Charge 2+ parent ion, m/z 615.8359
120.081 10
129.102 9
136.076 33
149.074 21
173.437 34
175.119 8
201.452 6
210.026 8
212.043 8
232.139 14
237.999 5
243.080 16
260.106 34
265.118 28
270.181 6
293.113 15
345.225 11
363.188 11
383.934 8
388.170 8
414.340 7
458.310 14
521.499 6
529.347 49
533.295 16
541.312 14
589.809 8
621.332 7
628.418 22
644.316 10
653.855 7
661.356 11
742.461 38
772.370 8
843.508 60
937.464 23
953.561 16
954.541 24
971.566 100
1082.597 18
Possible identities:
#1 MQQTNVALLGR, probability 99%
Molecular formula: C51H91N17O16S | Theoretical neutral mass: 1229.6550 Da | Precursor mass error: +1.8 ppm | Explained intensity: 59% | From protein: Stabilizer of axonemal microtubules 4 (Saxo4, Q148A4) | Protein positions: 300-310 | Stretches of unproven order: M1-Q2
Assignments:
y1 175.119
y2 232.139
y3 345.225
y4 458.310
y5 529.347
y6 628.418
y7 742.461
y8 843.508
y9 971.566
b2 260.106
b3 388.170
y9-18 953.561
y9-17 954.541
y10-17 1082.597
y10-18(2+) 541.312
b2-17 243.080

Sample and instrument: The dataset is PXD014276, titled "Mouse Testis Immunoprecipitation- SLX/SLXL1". Taxonomy: Mus musculus. The sample: material: testis lysate; treatment: SLX/SLXL1 antibody immunoprecipitation. Protein digestion was performed with trypsin. The data were collected using HCD fragmentation.